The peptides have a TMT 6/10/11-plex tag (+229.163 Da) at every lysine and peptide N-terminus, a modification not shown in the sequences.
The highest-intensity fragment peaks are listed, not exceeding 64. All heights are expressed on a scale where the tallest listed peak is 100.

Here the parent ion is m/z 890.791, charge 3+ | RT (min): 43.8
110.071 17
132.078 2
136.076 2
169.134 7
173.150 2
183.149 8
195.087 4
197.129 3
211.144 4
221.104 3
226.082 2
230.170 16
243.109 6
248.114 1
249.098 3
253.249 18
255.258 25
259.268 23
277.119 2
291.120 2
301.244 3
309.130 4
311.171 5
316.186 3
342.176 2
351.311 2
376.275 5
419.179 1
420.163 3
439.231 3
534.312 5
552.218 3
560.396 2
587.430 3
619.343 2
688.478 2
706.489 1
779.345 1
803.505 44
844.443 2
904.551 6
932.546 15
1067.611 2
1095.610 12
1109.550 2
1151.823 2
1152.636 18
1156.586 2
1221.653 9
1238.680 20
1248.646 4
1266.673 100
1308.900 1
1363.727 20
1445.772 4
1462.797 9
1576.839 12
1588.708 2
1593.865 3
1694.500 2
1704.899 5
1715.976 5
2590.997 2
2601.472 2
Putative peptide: KTDEYGNPVNQVDQHGNPIS (very strong, 99%)
Modifications: only the fixed ones
Bond coverage: 12 of 19
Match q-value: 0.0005
Protein match: Dehydrin (KIW84_011009, A0A9D4YMF5)
Residues: 14-33
Protein's organism: Pisum sativum
Termini: one end was not made by the enzyme
Annotation:
110.071 17 immonium H
132.078 2 ?
136.076 2 immonium Y
169.134 7 int(PV-28)
173.150 2 ?
183.149 8 int(PI-28)
195.087 4 int(HG)
197.129 3 int(PV)
211.144 4 int(PI)
221.104 3 ?
226.082 2 ?
230.170 16 tag ion
243.109 6 int(NQ)
248.114 1 ?
249.098 3 ?
253.249 18 ?
255.258 25 ?
259.268 23 ?
277.119 2 ?
291.120 2 ?
301.244 3 ?
309.130 4 int(HGN)
311.171 5 int(NPV)
316.186 3 y3
342.176 2 int(VNQ)
351.311 2 ?
376.275 5 ?
419.179 1 ?
420.163 3 ?
439.231 3 int(PVNQ)
534.312 5 ?
552.218 3 ?
560.396 2 ?
587.430 3 b1
619.343 2 ?
688.478 2 b2
706.489 1 ?
779.345 1 ?
803.505 44 b3
844.443 2 b11-17^2+
904.551 6 a4
932.546 15 b4
1067.611 2 a5
1095.610 12 b5
1109.550 2 ?
1151.823 2 ?
1152.636 18 b6
1156.586 2 ?
1221.653 9 ?
1238.680 20 a7
1248.646 4 ?
1266.673 100 b7
1308.900 1 ?
1363.727 20 b8
1445.772 4 b9-17
1462.797 9 b9
1576.839 12 b10
1588.708 2 ?
1593.865 3 ?
1694.500 2 ?
1704.899 5 b11
1715.976 5 ?
2590.997 2 ?
2601.472 2 ?

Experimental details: This one is from Lathyrus oleraceus subsp. oleraceus. The sample: material: seed protein isolate. The enzyme used for digestion was trypsin. Data acquired on Q Exactive.